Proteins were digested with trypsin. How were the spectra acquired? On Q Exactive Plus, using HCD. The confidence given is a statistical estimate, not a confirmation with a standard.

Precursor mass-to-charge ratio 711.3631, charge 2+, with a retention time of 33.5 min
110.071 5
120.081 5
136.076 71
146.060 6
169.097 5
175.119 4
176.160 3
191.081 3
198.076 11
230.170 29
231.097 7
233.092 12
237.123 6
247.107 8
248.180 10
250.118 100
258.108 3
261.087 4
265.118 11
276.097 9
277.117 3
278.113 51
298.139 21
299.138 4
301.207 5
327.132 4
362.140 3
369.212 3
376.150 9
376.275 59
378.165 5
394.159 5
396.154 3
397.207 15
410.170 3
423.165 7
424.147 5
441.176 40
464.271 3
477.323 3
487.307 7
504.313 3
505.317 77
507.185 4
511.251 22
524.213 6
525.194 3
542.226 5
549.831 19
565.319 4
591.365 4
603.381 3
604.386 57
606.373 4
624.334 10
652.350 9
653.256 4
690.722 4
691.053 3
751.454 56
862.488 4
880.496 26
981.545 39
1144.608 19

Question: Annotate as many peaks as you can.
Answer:
a2	250.118
y2	505.317
Y immonium	136.076
y1	376.275
y3	604.386
y4	751.454
b2	278.113
b3	441.176
y6	981.545
tag ion	230.170
y5	880.496
y7	1144.608
internal-YT	265.118
internal-YTE-H2O	376.150
internal-YT-H2O	247.107
b3-H2O	423.165
internal-TE	231.097
y2-H2O	487.307
b4-H2O	524.213
internal-YT-CO	237.123
b3-NH3	424.147
F immonium	120.081
internal-YTE	394.159
internal-TEF	378.165
b4	542.226
b5-H2O	653.256
y5-H2O	862.488
internal-YY-CO	299.138
internal-YY	327.132
b2-NH3	261.087
internal-EF	277.117
b4-NH3	525.194

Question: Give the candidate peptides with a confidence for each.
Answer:
  NYYTEFVEK[+229.1629] | almost certain, 99%